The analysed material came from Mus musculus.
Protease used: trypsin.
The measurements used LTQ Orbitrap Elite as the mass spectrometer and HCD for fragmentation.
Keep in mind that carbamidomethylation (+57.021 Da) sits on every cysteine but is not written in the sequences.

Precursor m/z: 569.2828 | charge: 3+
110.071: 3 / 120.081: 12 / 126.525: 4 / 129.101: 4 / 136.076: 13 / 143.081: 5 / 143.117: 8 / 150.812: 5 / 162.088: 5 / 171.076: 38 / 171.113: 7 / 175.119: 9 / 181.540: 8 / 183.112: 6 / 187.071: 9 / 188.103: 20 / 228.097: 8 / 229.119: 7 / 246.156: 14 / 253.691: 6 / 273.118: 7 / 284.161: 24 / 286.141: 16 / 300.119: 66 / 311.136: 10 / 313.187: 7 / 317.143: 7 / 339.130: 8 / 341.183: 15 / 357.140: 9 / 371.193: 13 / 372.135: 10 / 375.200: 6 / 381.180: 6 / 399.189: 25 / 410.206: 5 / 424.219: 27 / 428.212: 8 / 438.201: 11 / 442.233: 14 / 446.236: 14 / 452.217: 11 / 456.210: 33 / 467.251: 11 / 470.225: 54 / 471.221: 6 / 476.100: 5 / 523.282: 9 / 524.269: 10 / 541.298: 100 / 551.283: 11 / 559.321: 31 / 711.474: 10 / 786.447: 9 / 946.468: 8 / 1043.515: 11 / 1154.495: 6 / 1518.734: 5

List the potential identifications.
1) SGQAGYVPCNILAEAR (0.99)

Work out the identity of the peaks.
175.119 (y1); 246.156 (y2); 375.200 (y3); 188.103 (y3^2+); 446.236 (y4); 559.321 (y5); 786.447 (y7); 273.118 (b3); 136.076 (immonium Y)

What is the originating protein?
Epidermal growth factor receptor kinase substrate 8-like protein 2 (Eps8l2, Q99K30), residues 538 to 553.

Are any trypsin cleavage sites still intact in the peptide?
None.

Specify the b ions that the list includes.
b3.